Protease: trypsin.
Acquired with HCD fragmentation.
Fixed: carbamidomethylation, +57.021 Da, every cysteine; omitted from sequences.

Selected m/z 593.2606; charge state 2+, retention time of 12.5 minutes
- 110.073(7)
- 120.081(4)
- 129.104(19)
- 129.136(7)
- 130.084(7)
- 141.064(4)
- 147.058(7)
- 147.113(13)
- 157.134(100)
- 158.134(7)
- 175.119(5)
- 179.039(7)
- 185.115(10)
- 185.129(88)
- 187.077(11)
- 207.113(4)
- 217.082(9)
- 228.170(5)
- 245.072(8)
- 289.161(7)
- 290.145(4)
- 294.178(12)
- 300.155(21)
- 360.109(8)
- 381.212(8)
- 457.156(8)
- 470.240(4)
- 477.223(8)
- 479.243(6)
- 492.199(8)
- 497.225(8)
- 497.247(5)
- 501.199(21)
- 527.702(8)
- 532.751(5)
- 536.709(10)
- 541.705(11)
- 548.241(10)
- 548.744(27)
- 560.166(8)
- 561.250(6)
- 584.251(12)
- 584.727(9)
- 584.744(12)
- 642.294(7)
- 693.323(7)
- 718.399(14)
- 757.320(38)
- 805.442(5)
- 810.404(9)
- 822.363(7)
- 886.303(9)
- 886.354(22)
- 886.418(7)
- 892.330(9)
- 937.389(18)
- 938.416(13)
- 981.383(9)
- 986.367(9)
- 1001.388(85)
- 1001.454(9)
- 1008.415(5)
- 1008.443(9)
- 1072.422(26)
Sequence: LADEDM(ox)NSFK
Assignment confidence: 0.99
Chemical formula: C49H76N12O20S; Precursor error: +4.0 ppm; Cleavages seen: 8 of 9; Precursor neutral mass: 1184.507 Da; Stretches of unproven order: M6-N7
Fragment matches: 120.081 = immonium F | 130.084 = y1-NH3 | 147.113 = y1 | 157.134 = a2 | 185.129 = b2 | 294.178 = y2 | 300.155 = b3 | 381.212 = y3 | 492.199 = y8-H2O 2+ | 501.199 = y8 2+ | 527.702 = y9-H2O 2+ | 536.709 = y9 2+ | 584.251 = p-H2O 2+ | 584.744 = p-NH3 2+ | 642.294 = y5 | 693.323 = y6-CH4SO | 757.320 = y6 | 822.363 = y7-CH4SO | 886.354 = y7 | 892.330 = b8 | 937.389 = y8-CH4SO | 1001.388 = y8 | 1072.422 = y9